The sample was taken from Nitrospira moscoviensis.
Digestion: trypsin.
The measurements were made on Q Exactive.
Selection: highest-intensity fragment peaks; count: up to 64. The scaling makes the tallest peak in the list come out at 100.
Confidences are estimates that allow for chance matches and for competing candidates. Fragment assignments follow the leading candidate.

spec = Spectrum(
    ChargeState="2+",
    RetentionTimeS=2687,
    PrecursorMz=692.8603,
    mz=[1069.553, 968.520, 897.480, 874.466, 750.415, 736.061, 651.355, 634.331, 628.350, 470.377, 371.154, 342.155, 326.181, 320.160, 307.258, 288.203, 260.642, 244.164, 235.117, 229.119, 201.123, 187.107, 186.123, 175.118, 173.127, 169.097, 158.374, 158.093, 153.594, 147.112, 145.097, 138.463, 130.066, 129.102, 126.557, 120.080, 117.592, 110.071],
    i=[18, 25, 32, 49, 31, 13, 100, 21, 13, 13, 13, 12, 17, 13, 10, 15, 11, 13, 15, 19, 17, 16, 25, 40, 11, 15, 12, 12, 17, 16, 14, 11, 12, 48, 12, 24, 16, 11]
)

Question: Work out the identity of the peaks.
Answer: 175.118 = y1; 288.203 = y2; 651.355 = y5; 750.415 = y6; 897.480 = y7; 968.520 = y8; 1069.553 = y9; 187.107 = b2; 158.093 = y1-NH3; 634.331 = y5-NH3; 169.097 = b2-H2O; 235.117 = internal PH; 320.160 = internal TAF; 110.071 = H immonium; 120.080 = F immonium

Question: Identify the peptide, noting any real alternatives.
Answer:
1) VSETAFVPHELR (confident, 99%)

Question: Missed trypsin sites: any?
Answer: Missed sites: 0.